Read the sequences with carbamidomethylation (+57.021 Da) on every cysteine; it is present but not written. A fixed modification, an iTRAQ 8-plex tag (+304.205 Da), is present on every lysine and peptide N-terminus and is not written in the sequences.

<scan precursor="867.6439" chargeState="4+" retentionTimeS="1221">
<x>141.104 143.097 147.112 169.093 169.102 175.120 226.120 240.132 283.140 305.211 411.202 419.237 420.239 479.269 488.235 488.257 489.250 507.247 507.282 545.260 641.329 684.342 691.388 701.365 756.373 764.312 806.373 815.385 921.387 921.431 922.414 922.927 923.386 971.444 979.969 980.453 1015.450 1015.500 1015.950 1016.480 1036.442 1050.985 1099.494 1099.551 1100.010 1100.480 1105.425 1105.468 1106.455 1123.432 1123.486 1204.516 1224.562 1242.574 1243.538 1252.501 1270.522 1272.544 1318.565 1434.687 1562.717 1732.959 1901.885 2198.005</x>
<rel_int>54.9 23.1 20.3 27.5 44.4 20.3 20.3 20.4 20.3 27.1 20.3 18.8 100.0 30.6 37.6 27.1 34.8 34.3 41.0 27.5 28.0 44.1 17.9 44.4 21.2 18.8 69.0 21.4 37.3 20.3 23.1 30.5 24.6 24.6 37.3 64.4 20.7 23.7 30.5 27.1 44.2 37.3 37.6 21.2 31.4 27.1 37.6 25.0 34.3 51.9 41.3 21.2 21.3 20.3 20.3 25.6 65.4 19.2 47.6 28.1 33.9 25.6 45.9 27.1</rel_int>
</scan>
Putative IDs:
- DSPSDDN[Deamidated]SFPAAGGPANQVAFEGDDGRPSER [high]
Mods: deamidation on N7; Molecular formula: C137[13C]7H215N42[15N]O57; Monoisotopic mass: 3466.5452 Da; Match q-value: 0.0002; Organism: Arachis hypogaea; Stretches of unproven order: S2-D5, D6-N7, P15-N17, V19-D25, G26-E30
Marked peaks: y1 = 175.120, y6 = 701.365, y13 = 1434.687, y14 = 1562.717, y17^2+ = 922.927, y18 = 1901.885, y19^2+ = 979.969, y20^2+ = 1015.450, y21^2+ = 1050.985, y22 = 2198.005, y22^2+ = 1099.494, b1 = 420.239, b5 = 806.373, b7 = 1036.442, b8 = 1123.486, b9 = 1270.522, y6-17 = 684.342, y10-17 = 1100.480, y12-17 = 1318.565, y19-17^2+ = 971.444, b8-18 = 1105.468, b8-17 = 1106.455, a2 = 479.269, int. GPA = 226.120, int. PAA = 240.132, int. PAN = 283.140, intact tag = 305.211, y20^2+ M+1 = 1015.950

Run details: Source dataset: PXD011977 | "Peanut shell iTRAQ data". Sample source (organism): Arachis hypogaea. Proteins were subjected to digestion with trypsin. Data acquired on TripleTOF 5600.